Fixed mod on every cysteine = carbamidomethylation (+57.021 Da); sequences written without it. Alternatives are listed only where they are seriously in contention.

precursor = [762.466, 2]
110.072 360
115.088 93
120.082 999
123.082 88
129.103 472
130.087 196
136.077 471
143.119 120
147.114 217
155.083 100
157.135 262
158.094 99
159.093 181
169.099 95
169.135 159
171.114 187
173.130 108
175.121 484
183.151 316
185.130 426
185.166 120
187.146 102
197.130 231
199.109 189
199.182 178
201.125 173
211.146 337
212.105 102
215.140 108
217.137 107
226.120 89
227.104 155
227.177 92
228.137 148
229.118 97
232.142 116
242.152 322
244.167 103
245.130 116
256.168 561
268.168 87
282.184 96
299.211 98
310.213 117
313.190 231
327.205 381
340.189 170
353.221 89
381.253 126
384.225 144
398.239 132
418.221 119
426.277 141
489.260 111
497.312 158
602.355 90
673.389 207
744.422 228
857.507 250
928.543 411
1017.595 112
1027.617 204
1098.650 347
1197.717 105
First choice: ALAAVAVAIAALAWGR (99%)
Modifications: none
Species: Rattus norvegicus
Observed mass: 1522.917 Da
Ions assigned: 256.168 = b3; 175.121 = y1; 185.130 = b2; 928.543 = y9; 327.205 = b4; 1098.650 = y11; 242.152 = AAV internal; 157.135 = a2; 857.507 = y8; 313.190 = AAVA internal; 744.422 = y7; 673.389 = y6; 1027.617 = y10; 159.093 = immonium W; 497.312 = b6; 426.277 = b5; 418.221 = y3; 232.142 = y2; 489.260 = y4; 1197.717 = y12; 158.094 = y1-NH3; 299.211 = a4

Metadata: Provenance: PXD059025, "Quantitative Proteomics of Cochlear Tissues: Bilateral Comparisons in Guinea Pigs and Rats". Species in the dataset: Rattus norvegicus and Cavia porcellus. Conditions of this sample: run type: fraction series; material: cochlea (whole tissue); health: healthy; extract: SDS-PAGE in-gel trypsin digest; fraction: gel slice 4. Digestion of the proteins employed trypsin. Fragmentation by HCD; spectra measured on Q Exactive.